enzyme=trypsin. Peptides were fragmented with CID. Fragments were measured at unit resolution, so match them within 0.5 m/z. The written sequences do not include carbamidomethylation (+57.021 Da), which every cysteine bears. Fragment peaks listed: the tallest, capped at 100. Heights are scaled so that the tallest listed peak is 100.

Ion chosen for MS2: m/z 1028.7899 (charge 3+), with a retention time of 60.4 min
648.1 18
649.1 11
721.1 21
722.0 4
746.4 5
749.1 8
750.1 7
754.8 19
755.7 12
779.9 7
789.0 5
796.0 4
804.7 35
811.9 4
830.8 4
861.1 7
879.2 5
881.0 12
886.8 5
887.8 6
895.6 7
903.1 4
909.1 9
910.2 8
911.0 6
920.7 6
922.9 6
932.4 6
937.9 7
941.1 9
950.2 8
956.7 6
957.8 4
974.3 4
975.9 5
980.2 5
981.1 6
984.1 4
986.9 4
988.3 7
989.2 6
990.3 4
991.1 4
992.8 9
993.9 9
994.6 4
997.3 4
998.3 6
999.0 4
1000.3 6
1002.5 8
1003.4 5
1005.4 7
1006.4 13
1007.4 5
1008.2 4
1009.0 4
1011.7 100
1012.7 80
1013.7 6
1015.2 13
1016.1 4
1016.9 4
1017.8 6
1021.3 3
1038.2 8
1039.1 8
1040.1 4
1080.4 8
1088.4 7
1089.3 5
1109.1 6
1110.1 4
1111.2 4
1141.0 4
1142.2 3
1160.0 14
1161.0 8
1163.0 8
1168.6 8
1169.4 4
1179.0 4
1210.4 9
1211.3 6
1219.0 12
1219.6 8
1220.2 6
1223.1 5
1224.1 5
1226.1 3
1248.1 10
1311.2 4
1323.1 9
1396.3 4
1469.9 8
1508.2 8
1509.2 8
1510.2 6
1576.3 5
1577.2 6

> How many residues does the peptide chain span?
A total of 28 residues.

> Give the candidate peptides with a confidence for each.
ESDCPRPAIFAMSNPTSNAECTPADAFK
Chance of being right: 0.99
Could also be: none

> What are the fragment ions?
648.1 y6+
749.1 y7+
754.8 y14++
909.1 y8+
1015.2 b19-NH3++ or b19-H2O++
1038.2 y9+
1168.6 b21++
1210.4 b22-NH3++ or b22-H2O++
1219.0 b22++